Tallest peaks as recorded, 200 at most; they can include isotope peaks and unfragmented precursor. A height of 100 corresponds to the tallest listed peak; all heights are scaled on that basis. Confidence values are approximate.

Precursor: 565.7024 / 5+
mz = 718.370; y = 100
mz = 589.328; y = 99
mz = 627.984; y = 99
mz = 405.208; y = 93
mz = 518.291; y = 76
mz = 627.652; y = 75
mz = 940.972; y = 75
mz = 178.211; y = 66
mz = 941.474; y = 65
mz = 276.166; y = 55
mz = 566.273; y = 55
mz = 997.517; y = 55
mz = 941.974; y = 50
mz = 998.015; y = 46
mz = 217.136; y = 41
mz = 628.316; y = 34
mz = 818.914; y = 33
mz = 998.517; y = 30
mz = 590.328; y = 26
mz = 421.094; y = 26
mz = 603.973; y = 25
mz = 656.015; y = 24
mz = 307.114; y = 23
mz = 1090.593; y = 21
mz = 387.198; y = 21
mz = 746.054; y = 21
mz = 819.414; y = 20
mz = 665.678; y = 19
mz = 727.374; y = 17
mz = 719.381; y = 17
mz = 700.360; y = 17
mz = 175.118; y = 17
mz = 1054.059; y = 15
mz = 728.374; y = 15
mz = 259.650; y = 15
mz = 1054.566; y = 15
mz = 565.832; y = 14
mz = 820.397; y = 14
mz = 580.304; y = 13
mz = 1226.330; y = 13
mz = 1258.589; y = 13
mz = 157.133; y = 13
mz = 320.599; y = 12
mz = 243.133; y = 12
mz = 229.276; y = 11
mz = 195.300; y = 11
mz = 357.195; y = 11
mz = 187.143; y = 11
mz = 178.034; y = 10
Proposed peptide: MIFKVGDTVVYPHH[Carbamidomethyl]GAALIEAIETR (doubtful, 15%) / MIFKVGDTVVYPH[Carbamidomethyl]HGAALIEAIETR (doubtful, 15%) / [Carbamidomethyl]-MIFKVGDTVVYPHHGAALIEAIETR (doubtful, 5%)
Fragment annotation (best match):
y1	175.118
a2	217.136
int IE	243.133
y4^2	259.650
y2	276.166
y3-H2O	387.198
y3	405.208
y4	518.291
y5	589.328
y5 13C	590.328
b16^3	603.973
b17^3	627.652
b17^3 13C	627.984
b17^3 13C2	628.316
y6-H2O	700.360
y6	718.370
b20^3	746.054
b17^2	940.972
b17^2 13C	941.474
b17^2 13C2	941.974
b18^2	997.517
b18^2 13C	998.015
b18^2 13C2	998.517
b19^2	1054.059
b19^2 13C	1054.566
b10	1090.593

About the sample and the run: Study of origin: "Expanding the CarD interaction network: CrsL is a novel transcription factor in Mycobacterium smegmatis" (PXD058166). organism=Mycolicibacterium smegmatis. Recorded for this sample: material: cells; genotype: CarD-FLAG; treatment: anhydrotetracycline induction; dose: 1 ng/mL anhydrotetracycline; time: stationary phase (24 h); medium: Middlebrook 7H9 with 0.2% glycerol and 0.05% Tween 80; extract: anti-FLAG immunoprecipitation eluate. Enzyme: trypsin. The measurements used Orbitrap Fusion Lumos as the mass spectrometer and HCD for fragmentation.